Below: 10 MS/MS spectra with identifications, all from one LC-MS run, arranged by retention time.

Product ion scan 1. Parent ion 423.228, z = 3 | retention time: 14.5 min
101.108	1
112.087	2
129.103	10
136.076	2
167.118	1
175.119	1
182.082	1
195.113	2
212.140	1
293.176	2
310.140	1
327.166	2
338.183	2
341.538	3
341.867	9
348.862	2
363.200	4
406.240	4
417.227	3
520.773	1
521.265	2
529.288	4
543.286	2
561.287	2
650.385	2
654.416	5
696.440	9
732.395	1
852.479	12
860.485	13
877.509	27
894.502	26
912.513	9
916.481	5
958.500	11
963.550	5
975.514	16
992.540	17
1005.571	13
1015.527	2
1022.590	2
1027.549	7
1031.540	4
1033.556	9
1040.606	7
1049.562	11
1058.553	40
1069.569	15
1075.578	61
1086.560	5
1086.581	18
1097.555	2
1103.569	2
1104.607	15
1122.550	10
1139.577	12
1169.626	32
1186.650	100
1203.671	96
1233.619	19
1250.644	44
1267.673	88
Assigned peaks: {"y(1) +Y": 182.082, "y(2) +R": 338.183, "y(4) +RR": 650.385, "y(6) +IN": 877.509, "y(6)+++": 293.176, "y(7) +D": 992.540, "y(8) +M[+15.9949]": 1139.577, "y(6)-NH3": 860.485, "y(7)-NH3": 975.514, "y(8)-CH4SO": 1075.578, "y(8)-NH3": 1122.550, "y(8)-H2O++": 561.287, "b(2)-CH4SO": 212.140, "b(3)-CH4SO": 327.166, "b(8)-NH3": 1069.569, "a(1)": 101.108, "p-H2O+++": 417.227, "p": 1267.673, "immonium R-NH3": 112.087, "immonium Y": 136.076}
Best match: KM[+15.9949]DINRRRY
Confidence in the match: 99%
Theoretical neutral mass: 1266.6615 Da | Bonds covered: 6 of 8 | Protein: dCTP pyrophosphatase 1 (DCTPP1, Q9H773) | Order taken from the database: I4-N5

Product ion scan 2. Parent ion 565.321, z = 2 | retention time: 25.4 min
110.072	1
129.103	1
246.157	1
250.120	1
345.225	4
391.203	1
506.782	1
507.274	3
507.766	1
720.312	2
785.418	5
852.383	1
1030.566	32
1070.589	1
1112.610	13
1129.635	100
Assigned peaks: {"y(3) +ARV": 345.225, "b(6)": 785.418, "b(8)++ +AR": 506.782, "p": 1129.635}
Best match: REKELEARV
Confidence in the match: 90%
Theoretical neutral mass: 1128.6251 Da | Bonds covered: 2 of 8 | Protein: Flotillin-1 (FLOT1, O75955) | Order taken from the database: R1-E6, A7-R8

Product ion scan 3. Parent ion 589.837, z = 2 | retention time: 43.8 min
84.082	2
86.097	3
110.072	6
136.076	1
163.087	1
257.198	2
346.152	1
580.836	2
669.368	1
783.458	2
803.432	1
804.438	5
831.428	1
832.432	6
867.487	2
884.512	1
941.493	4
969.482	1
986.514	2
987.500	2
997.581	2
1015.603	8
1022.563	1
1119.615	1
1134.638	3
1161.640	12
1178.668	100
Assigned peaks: {"y(9)": 1022.563, "b(7)": 783.458, "b(8) +T": 884.512, "b(9) +L": 997.581, "b(8)-NH3": 867.487, "p-H2O++": 580.836, "p": 1178.668, "immonium L/I": 86.097, "immonium Y": 136.076}
Best match: RTAQGLRTLY
Confidence in the match: 90%
Theoretical neutral mass: 1177.6568 Da | Bonds covered: 4 of 9 | Protein: Fibrinogen silencer-binding protein (FSBP, O95073) | Order taken from the database: T2-R7

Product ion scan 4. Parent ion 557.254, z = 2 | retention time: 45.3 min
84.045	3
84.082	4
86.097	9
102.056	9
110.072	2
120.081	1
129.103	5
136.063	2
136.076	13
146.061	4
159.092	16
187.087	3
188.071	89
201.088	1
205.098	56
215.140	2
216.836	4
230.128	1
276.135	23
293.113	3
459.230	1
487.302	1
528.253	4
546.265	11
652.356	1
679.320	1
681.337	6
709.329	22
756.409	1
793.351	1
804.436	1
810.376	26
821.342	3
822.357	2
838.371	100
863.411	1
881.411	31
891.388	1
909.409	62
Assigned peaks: {"y(1) +W": 205.098, "y(2) +A": 276.135, "b(4)": 459.230, "b(5) +S": 546.265, "b(6) +Y": 709.329, "b(7) +E": 838.371, "b(8) +A": 909.409, "y(1)-H2O": 187.087, "b(5)-H2O": 528.253, "b(7)-NH3": 821.342, "a(6)": 681.337, "a(7)": 810.376, "a(8)": 881.411, "int. EA": 201.088, "int. YE": 293.113, "immonium E-H2O": 84.045, "immonium E": 102.056, "immonium Y": 136.076, "immonium W": 159.092}
Best match: RQSSSYEAW
Confidence in the match: 99%
Theoretical neutral mass: 1112.4887 Da | Bonds covered: 5 of 8 | Protein: Ras GTPase-activating protein 3 (RASA3, Q14644) | Order taken from the database: R1-S4

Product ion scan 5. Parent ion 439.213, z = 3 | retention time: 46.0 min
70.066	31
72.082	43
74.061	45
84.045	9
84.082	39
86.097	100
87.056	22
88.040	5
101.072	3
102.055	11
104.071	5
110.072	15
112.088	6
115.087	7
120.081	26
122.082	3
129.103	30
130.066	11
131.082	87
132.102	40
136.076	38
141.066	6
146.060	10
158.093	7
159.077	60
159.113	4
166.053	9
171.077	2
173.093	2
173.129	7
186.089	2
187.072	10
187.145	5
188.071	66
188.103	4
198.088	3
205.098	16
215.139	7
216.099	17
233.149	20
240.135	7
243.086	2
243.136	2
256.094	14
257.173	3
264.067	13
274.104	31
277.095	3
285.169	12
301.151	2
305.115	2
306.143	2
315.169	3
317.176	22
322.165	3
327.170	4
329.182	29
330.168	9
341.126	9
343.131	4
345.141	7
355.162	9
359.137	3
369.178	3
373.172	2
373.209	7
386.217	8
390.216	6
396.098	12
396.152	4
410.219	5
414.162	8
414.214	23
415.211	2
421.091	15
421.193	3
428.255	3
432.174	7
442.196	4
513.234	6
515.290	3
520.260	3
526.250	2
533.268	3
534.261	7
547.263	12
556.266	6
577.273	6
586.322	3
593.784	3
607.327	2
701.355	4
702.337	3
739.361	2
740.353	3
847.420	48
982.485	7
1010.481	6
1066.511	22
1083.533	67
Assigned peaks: {"y(1) +W": 205.098, "y(2) +T": 306.143, "y(5) +NRY": 739.361, "b(3) +RGA": 285.169, "b(4) +E": 414.214, "b(5) +Y": 577.273, "b(7) +NR": 847.420, "b(8) +Y": 1010.481, "b(9)++ +T": 556.266, "b(7)-H2O++": 415.211, "b(9)-H2O++": 547.263, "a(3)": 257.173, "a(4)": 386.217, "a(8)": 982.485, "immonium T": 74.061, "immonium E-H2O": 84.045, "immonium N": 87.056, "immonium E": 102.055, "immonium R-NH3": 112.088, "immonium Y": 136.076}
Best match: RGAEYNRYTW
Confidence in the match: 90%
Theoretical neutral mass: 1314.6105 Da | Bonds covered: 6 of 9 | Protein: Suppressor of tumorigenicity 7 protein (ST7, Q9NRC1) | Order taken from the database: R1-A3, N6-R7

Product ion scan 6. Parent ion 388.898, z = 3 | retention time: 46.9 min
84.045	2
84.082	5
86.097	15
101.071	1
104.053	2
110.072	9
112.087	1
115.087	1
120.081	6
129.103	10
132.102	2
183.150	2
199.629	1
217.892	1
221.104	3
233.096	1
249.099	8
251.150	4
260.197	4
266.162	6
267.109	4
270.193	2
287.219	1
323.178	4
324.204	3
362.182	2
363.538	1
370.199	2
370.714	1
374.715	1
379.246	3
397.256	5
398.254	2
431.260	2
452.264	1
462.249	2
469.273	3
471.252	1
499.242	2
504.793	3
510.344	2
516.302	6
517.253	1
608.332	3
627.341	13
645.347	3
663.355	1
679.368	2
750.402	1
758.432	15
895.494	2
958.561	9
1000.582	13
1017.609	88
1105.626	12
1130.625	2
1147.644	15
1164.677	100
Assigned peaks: {"y(7)": 895.494, "y(8)++ +I": 504.793, "b(2) +RI": 270.193, "b(3) +Q": 398.254, "b(3)++": 199.629, "y(4)-NH3": 608.332, "y(5)-NH3": 679.368, "y(6)-NH3": 750.402, "b(4)-NH3": 452.264, "p": 1164.677, "immonium Q-NH3": 84.045, "immonium L/I": 86.097, "immonium Q": 101.071, "immonium R-NH3": 112.087, "immonium F": 120.081}
Best match: RIQAARFRF
Confidence in the match: 90%
Theoretical neutral mass: 1163.6676 Da | Bonds covered: 3 of 8 | Protein: Cortactin-binding protein 2 (CTTNBP2, Q8WZ74) | Order taken from the database: A4-F9

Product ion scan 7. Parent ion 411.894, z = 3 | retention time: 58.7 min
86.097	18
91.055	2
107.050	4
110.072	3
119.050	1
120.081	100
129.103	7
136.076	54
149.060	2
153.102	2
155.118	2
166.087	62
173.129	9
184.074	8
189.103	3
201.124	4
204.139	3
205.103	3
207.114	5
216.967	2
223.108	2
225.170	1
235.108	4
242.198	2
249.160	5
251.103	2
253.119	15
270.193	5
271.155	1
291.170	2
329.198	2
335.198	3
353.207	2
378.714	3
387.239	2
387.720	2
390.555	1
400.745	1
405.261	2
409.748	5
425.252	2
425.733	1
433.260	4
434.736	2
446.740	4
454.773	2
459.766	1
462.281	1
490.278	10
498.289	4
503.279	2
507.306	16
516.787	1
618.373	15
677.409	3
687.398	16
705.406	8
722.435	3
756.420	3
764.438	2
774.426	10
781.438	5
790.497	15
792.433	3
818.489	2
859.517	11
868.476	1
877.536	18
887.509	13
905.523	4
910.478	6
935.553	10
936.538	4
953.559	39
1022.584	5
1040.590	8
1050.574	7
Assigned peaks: {"y(1) +F": 166.087, "y(2) +S": 253.119, "b(2) +RL": 270.193, "b(3) +Y": 433.260, "b(4) +G": 490.278, "b(5) +K": 618.373, "b(6) +S": 705.406, "b(6)++": 353.207, "b(7) +L": 818.489, "b(7)++": 409.748, "y(2)-H2O": 235.108, "b(6)-H2O": 687.398, "b(7)-H2O++": 400.745, "b(9)-H2O": 1050.574, "a(2)": 242.198, "a(3)": 405.261, "a(4)": 462.281, "a(6)": 677.409, "a(7)": 790.497, "int. SL-CO": 173.129, "int. SL": 201.124, "int. YS-CO": 223.108, "int. YS": 251.103, "immonium L/I": 86.097, "immonium F": 120.081, "immonium Y": 136.076}
Best match: RLYGKSLYSF
Confidence in the match: 99%
Theoretical neutral mass: 1232.6554 Da | Bonds covered: 8 of 9 | Protein: Annexin A4 (ANXA4, P09525) | Order taken from the database: R1-L2

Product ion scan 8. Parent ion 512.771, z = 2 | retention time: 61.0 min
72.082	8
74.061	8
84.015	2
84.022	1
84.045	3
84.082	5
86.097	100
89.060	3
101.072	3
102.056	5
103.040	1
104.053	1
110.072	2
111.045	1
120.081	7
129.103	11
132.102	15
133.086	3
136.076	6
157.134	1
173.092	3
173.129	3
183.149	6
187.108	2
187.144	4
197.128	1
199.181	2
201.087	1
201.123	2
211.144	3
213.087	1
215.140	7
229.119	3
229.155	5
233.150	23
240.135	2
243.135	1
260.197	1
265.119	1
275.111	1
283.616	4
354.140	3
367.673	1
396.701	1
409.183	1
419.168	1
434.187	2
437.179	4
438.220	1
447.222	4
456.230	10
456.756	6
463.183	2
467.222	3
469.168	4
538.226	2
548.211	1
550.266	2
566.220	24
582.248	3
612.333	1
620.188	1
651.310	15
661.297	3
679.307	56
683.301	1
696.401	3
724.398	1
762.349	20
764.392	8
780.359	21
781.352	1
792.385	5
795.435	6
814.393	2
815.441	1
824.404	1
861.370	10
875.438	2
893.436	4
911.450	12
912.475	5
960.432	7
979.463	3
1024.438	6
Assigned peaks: {"y(1) +L": 132.102, "y(2) +T": 233.150, "y(5) +HEI": 612.333, "y(7) +DS": 814.393, "y(8) +P": 911.450, "y(8)++": 456.230, "b(2) +IP": 211.144, "b(5) +DSH": 550.266, "b(6) +E": 679.307, "b(7) +I": 792.385, "b(7)++": 396.701, "b(8) +T": 893.436, "b(8)++": 447.222, "y(2)-H2O": 215.140, "b(6)-H2O": 661.297, "b(8)-H2O": 875.438, "b(8)-H2O++": 438.220, "a(2)": 183.149, "a(6)": 651.310, "a(7)": 764.392, "int. PD": 213.087, "int. EI": 243.135, "int. SHE": 354.140, "int. PDSH": 437.179, "int. DSHE": 469.168, "int. PDSHE": 566.220, "immonium T": 74.061, "immonium E-H2O": 84.045, "immonium L/I": 86.097, "immonium E": 102.056, "immonium H": 110.072}
Best match: IPDSHEITL
Confidence in the match: 99%
Theoretical neutral mass: 1023.5237 Da | Bonds covered: 7 of 8 | Protein: WD repeat-containing protein 70 (WDR70, Q9NW82) | Order taken from the database: D3-S4

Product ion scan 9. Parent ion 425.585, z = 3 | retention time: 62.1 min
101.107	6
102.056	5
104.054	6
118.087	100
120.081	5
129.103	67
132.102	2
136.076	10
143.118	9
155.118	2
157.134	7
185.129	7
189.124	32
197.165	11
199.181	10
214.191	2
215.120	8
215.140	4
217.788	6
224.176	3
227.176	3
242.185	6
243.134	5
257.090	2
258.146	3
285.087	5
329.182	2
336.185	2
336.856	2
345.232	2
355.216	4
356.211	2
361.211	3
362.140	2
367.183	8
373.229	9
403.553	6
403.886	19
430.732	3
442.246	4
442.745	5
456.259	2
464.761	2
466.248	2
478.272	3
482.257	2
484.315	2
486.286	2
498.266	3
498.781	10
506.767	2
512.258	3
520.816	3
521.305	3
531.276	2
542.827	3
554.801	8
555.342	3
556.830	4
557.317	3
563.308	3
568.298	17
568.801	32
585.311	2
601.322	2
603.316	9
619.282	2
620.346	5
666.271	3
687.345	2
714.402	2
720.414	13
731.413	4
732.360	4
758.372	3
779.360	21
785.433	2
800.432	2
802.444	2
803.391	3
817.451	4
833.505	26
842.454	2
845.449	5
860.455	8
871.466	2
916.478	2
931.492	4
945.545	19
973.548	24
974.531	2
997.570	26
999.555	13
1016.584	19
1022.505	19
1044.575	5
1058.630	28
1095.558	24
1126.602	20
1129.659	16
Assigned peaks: {"y(1) +V": 118.087, "y(2) +A": 189.124, "b(2) +KI": 242.185, "b(3) +M": 373.229, "b(5) +TE": 603.316, "b(6) +K": 731.413, "b(7) +E": 860.455, "b(7)++": 430.732, "b(8) +L": 973.548, "b(2)-H2O": 224.176, "b(3)-H2O": 355.216, "b(4)-H2O": 456.259, "b(5)-H2O": 585.311, "b(7)-H2O": 842.454, "b(8)-H2O++": 478.272, "a(1)": 101.107, "a(2)": 214.191, "a(3)": 345.232, "a(8)": 945.545, "int. MTE": 362.140, "int. KELL": 484.315, "immonium E": 102.056, "immonium M": 104.054}
Best match: KIMTEKELLAV
Confidence in the match: 99%
Theoretical neutral mass: 1273.7316 Da | Bonds covered: 8 of 10 | Protein: Flotillin-2 (FLOT2, Q14254) | Order taken from the database: K1-I2, T4-E5

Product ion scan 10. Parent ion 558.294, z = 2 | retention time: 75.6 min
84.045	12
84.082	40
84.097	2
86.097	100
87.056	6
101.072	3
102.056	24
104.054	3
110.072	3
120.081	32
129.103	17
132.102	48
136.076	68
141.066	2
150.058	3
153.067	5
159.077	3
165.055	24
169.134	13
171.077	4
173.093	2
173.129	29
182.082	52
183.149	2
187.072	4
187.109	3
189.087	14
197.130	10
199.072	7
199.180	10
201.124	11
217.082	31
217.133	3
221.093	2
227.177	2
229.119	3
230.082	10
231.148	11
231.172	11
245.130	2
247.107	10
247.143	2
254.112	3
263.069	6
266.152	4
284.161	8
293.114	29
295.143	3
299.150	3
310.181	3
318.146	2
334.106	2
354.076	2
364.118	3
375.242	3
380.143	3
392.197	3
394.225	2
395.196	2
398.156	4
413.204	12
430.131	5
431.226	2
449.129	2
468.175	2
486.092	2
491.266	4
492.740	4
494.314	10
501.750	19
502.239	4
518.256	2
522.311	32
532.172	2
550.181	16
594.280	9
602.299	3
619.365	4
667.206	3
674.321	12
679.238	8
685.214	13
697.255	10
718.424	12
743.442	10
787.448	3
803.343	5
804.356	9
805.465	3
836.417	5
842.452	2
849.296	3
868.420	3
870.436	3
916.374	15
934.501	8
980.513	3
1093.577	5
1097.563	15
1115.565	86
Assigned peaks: {"y(1) +Y": 182.082, "y(3) +SE": 398.156, "y(5) +PV": 594.280, "b(3) +KVF": 375.242, "b(4) +F": 522.311, "b(5) +P": 619.365, "b(5)++": 310.181, "b(6) +V": 718.424, "b(7) +S": 805.465, "b(8) +E": 934.501, "y(2)-H2O": 293.114, "y(3)-H2O": 380.143, "b(7)-H2O": 787.448, "b(7)-H2O++": 394.225, "a(4)": 494.314, "int. PVS-H2O": 266.152, "int. PVS": 284.161, "int. FFP": 392.197, "int. PVSE": 413.204, "int. VFFP": 491.266, "immonium E-H2O": 84.045, "immonium K-NH3": 84.082, "immonium E": 102.056, "immonium F": 120.081, "immonium Y": 136.076}
Best match: KVFFPVSEY
Confidence in the match: 99%
Theoretical neutral mass: 1114.5699 Da | Bonds covered: 6 of 8 | Protein: Glycoprotein integral membrane protein 1 (GINM1, Q9NU53) | Order taken from the database: K1-F3

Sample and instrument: This one is from Homo sapiens. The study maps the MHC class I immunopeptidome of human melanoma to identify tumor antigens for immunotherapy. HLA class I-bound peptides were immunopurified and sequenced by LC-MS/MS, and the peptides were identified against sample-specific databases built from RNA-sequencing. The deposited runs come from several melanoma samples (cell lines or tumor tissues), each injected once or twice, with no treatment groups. Sample details: extract: MHC class I immunoprecipitated peptides. Digestion enzyme: none used. Measured on orbitrap.